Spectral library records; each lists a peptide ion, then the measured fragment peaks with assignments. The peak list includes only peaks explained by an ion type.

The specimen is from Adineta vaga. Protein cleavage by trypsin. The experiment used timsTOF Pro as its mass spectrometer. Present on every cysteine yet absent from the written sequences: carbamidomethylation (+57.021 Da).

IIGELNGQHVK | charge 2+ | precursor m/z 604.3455
- 227.175 (21) (b2+)
- 246.181 (26) (y2+)
- 284.197 (52) (b3+)
- 300.156 (63) (int(IGE))
- 323.148 (22) (int(GQH))
- 383.242 (105) (y3+)
- 385.246 (35) (a4+)
- 413.241 (79) (b4+)
- 437.190 (42) (int(NGQH))
- 453.741 (25) (y8-H2O++)
- 491.261 (83) (y9++)
- 511.300 (32) (y4+)
- 539.289 (33) (y10-NH3++)
- 539.789 (38) (y10-NH3++ isotope)
- 547.801 (152) (y10++)
- 551.291 (20) (y5-NH3+)
- 568.322 (128) (y5+)
- 595.336 (22) (parent-H2O++)
- 595.836 (27) (parent-NH3++)
- 665.340 (63) (y6-NH3+)
- 682.362 (278) (y6+)
- 778.425 (51) (y7-NH3+)
- 795.449 (334) (y7+)
- 906.472 (17) (y8-H2O+)
- 924.490 (102) (y8+)
- 963.498 (60) (y9-H2O+)
- 964.492 (114) (y9-NH3+)
- 981.509 (999) (y9+)
- 1094.595 (120) (y10+)
Confidence: high, 99%

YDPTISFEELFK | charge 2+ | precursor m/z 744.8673
- 251.102 (31) (a2+)
- 279.097 (59) (b2+)
- 294.180 (39) (y2+)
- 312.192 (47) (int(PTI))
- 314.132 (20) (int(DPT))
- 364.151 (17) (int(SFE))
- 399.226 (39) (int(PTIS))
- 449.242 (18) (int(TISF))
- 459.189 (80) (b4-H2O+)
- 477.199 (37) (b4+)
- 536.304 (82) (y4+)
- 572.273 (68) (b5-H2O+)
- 590.273 (20) (b5+)
- 596.817 (50) (y10-H2O++)
- 605.822 (999) (y10++)
- 654.329 (23) (y11-H2O++)
- 663.342 (15) (y11++)
- 665.351 (53) (y5+)
- 675.334 (26) (int(PTISFE))
- 735.864 (20) (parent-H2O++)
- 736.363 (31) (parent-NH3++)
- 812.418 (104) (y6+)
- 881.438 (31) (y7-H2O+)
- 899.452 (476) (y7+)
- 1012.534 (213) (y8+)
- 1095.568 (17) (y9-H2O+)
- 1113.578 (124) (y9+)
- 1210.639 (115) (y10+)
Confidence: high, 99%